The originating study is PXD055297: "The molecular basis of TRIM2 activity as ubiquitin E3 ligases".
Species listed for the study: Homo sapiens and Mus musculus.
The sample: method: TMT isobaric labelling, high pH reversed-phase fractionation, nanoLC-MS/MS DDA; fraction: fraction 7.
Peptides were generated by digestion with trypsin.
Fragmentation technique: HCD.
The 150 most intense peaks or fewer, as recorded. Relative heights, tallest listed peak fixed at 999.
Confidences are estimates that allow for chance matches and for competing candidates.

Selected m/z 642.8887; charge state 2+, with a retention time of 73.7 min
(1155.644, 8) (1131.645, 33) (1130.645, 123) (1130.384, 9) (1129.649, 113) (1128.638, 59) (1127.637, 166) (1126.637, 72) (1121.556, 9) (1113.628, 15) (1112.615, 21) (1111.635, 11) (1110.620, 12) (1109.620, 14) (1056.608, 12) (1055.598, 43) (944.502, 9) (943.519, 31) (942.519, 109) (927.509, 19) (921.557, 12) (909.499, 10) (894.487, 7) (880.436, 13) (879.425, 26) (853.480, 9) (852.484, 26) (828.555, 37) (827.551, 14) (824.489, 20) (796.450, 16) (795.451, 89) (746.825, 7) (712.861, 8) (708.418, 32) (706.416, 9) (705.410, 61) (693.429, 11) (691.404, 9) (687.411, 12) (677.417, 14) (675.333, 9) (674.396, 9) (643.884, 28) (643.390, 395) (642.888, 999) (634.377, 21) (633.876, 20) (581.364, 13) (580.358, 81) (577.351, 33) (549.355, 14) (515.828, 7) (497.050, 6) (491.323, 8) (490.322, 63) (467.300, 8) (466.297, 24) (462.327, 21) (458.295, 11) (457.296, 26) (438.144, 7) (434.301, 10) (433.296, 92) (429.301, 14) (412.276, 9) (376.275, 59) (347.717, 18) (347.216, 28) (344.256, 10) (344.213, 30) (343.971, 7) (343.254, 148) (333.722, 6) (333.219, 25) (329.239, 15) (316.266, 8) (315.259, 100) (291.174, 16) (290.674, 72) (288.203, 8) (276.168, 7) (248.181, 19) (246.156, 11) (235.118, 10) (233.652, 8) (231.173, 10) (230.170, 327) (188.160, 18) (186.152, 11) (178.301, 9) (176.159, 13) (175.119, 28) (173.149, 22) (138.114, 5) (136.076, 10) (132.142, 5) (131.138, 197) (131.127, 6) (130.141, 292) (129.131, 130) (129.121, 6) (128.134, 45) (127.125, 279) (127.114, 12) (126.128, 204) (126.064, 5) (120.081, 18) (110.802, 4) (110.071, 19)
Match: (tmt)-LFSQFGK(tmt) (high, 99%)
PTMs: a TMT 6/10/11-plex tag on the N-terminus and a TMT 6/10/11-plex tag on K7
Calculated monoisotopic mass: 1283.7644 Da
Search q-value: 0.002
Measured neutral mass: 1283.763 Da
Termini: one end was not made by the enzyme
Stretches of unproven order: none
Matched peaks:
| m/z | ion |
|---|---|
| 376.275 | y(1) |
| 433.296 | y(2) |
| 580.358 | y(3) |
| 708.418 | y(4) |
| 795.451 | y(5) |
| 942.519 | y(6) |
| 343.254 | b(1) |
| 490.322 | b(2) |
| 577.351 | b(3) |
| 705.410 | b(4) |
| 852.484 | b(5) |
| 909.499 | b(6) |
| 691.404 | y(4)-NH3 |
| 315.259 | a(1) |
| 462.327 | a(2) |
| 549.355 | a(3) |
| 677.417 | a(4) |
| 633.876 | prec-H2O++ |
| 634.377 | prec-NH3++ |
| 642.888 | prec++ |
| 120.081 | imm. F |
| 230.170 | whole tag |
| 126.128 | tag reporter |
| 127.125 | tag reporter |
| 128.134 | tag reporter |
| 129.131 | tag reporter |
| 130.141 | tag reporter |
| 131.138 | tag reporter |
| 132.142 | tag reporter 13C |
| 231.173 | whole tag 13C |
| 316.266 | a(1) 13C |
| 344.256 | b(1) 13C |
| 434.301 | y(2) 13C |
| 491.323 | b(2) 13C |
| 581.364 | y(3) 13C |
| 643.390 | prec++ 13C |
| 706.416 | b(4) 13C |
| 796.450 | y(5) 13C |
| 853.480 | b(5) 13C |
| 943.519 | y(6) 13C |